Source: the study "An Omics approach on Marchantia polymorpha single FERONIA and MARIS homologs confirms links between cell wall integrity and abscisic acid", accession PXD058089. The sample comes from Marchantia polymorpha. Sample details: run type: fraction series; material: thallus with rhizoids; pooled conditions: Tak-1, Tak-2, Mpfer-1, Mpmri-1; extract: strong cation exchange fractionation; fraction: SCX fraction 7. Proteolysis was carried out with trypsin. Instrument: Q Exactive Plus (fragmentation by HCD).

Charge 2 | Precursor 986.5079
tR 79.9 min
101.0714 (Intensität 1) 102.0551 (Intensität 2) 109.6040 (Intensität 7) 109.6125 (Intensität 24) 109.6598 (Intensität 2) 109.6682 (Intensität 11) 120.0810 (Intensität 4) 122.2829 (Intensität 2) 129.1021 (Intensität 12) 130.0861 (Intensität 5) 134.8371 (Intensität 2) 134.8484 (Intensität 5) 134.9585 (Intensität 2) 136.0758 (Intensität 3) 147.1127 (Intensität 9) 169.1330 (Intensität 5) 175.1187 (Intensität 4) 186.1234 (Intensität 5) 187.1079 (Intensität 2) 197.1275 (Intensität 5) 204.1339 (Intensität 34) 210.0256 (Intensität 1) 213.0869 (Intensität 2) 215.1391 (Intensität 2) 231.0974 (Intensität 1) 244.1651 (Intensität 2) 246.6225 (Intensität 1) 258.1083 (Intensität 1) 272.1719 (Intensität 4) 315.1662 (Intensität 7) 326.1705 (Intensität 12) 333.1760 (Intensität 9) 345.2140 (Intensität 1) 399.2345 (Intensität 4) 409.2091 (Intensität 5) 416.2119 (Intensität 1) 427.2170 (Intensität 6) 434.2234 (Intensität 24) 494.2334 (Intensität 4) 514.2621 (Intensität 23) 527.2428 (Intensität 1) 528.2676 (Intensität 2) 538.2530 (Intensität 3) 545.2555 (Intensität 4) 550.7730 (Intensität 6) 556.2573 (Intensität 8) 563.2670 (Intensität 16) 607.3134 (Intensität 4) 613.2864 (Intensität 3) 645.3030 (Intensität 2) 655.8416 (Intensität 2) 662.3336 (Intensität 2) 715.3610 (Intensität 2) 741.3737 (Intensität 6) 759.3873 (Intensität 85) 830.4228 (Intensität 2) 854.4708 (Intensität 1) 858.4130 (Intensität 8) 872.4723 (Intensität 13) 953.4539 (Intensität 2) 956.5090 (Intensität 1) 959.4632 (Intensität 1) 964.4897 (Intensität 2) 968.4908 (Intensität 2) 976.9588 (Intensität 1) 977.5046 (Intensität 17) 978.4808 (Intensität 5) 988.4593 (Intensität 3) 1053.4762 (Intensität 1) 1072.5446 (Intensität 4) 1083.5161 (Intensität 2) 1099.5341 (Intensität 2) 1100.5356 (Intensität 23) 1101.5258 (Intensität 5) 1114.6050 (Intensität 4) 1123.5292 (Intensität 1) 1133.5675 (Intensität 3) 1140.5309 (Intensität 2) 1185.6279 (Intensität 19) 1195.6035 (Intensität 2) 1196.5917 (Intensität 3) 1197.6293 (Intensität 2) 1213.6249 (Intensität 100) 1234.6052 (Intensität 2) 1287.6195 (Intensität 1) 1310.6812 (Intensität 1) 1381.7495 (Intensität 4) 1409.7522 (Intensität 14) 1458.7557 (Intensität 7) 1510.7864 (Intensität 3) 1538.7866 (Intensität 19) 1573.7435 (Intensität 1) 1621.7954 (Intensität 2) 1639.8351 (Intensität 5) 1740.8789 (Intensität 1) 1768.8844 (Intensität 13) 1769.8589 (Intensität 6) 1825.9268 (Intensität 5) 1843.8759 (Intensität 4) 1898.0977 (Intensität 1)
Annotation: 147.1127 y1+ +K | 204.1339 y2+ +G | 333.1760 y3+ +E | 434.2234 y4+ +T | 563.2670 y5+ +E | 662.3336 y6+ +V | 759.3873 y7+ +P | 872.4723 y8+ +L | 1114.6050 y10+ +EL | 1458.7557 y13+ +MNV | 399.2345 b3+ +RLE | 514.2621 b4+ +D | 645.3030 b5+ +M | 858.4130 b7+ +NV | 494.2334 b8++ +E | 1100.5356 b9+ +L | 550.7730 b9++ | 1213.6249 b10+ +L | 607.3134 b10++ | 1310.6812 b11+ +P | 655.8416 b11++ | 1409.7522 b12+ +V | 1538.7866 b13+ +E | 1639.8351 b14+ +T | 1768.8844 b15+ +E | 129.1021 y1-H2O+ | 130.0861 y1-NH3+ | 186.1234 y2-H2O+ | 187.1079 y2-NH3+ | 315.1662 y3-H2O+ | 416.2119 y4-H2O+ | 545.2555 y5-H2O+ | 741.3737 y7-H2O+ | 1083.5161 b9-NH3+ | 1195.6035 b10-H2O+ | 1196.5917 b10-NH3+ | 830.4228 a7+ | 1072.5446 a9+ | 1185.6279 a10+ | 1381.7495 a12+ | 1510.7864 a13+ | 1740.8789 a15+ | 977.5046 p-H2O++ | 169.1330 int. PV-CO | 197.1275 int. PV | 213.0869 int. ET-H2O | 231.0974 int. ET | 326.1705 int. PVE | 427.2170 int. PVET | 556.2573 int. PVETE | 613.2864 int. PVETEG | 102.0551 immonium E
Proposed sequence: RLEDMNVELLPVETEGK
Confidence: 99%
Runners-up: none
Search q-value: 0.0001; Observed mass: 1971.001 Da; Order not shown by the fragments: R1-E3, N6-V7